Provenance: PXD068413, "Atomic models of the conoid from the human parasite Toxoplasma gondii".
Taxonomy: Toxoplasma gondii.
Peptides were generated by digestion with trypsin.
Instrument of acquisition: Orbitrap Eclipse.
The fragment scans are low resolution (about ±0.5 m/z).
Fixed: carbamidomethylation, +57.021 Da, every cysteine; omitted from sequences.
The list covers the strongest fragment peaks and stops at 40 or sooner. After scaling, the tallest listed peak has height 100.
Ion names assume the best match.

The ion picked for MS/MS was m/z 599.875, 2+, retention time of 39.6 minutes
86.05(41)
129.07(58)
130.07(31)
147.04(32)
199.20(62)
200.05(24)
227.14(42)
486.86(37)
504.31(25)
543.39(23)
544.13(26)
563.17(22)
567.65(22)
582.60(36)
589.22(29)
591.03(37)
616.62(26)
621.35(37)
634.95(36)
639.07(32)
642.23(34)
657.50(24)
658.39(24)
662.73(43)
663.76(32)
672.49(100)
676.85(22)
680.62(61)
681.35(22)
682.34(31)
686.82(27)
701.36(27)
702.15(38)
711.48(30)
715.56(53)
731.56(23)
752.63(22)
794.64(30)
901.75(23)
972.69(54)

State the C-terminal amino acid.
The residue is lysine (K).

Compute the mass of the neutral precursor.
1197.735 Da, obtained as 2 × (m/z − 1.00728).

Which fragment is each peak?
- 147.04: y1 +K
- 672.49: y6
- 901.75: y8 +TK
- 972.69: y9 +A
- 486.86: y9 2+
- 543.39: y10 2+ +L
- 227.14: b2 +LL
- 129.07: y1-H2O
- 199.20: a2
- 591.03: precursor-H2O 2+

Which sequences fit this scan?
LLATKPLDLSK
Assignment confidence: 99%